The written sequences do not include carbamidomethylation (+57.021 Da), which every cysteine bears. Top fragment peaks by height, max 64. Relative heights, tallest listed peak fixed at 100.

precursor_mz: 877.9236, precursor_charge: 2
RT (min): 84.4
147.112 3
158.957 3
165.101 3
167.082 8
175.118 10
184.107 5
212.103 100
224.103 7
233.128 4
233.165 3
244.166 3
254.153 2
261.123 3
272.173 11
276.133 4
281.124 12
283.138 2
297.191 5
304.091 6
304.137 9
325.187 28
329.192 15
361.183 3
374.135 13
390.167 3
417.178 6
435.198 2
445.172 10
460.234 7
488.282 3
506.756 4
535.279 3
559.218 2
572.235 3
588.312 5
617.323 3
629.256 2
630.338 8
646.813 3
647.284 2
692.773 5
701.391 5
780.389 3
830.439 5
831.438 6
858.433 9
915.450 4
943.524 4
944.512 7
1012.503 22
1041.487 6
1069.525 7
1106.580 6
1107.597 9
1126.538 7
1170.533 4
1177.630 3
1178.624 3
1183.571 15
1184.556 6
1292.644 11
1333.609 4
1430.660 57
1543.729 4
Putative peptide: PNIPYENFYEALER, probability 0.99
Modifications: none
Calculated mass: 1753.8312 Da
Mass error: +0.9 ppm
Share of listed intensity explained: 45%
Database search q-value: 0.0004
From protein: Neuroendocrine convertase 1 (PCSK1, Q9GLR1)
Protein positions: 693-706
Organism: Bos taurus
Peak assignments:
m/z 175.118: y1
m/z 184.107: a2
m/z 212.103: b2
m/z 233.128: int PY-CO
m/z 261.123: int PY
m/z 297.191: a3
m/z 325.187: b3
m/z 390.167: int PYE
m/z 488.282: y4
m/z 617.323: y5
m/z 780.389: y6
m/z 1041.487: y8
m/z 1170.533: y9
m/z 1333.609: y10
m/z 1430.660: y11
m/z 1543.729: y12

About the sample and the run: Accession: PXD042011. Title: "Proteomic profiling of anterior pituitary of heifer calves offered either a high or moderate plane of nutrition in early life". Organism(s): Bos taurus. Conditions of this sample: material: anterior pituitary; time: 21 weeks of age. Digestion protease: trypsin. Instrument and fragmentation method: Q Exactive HF, HCD.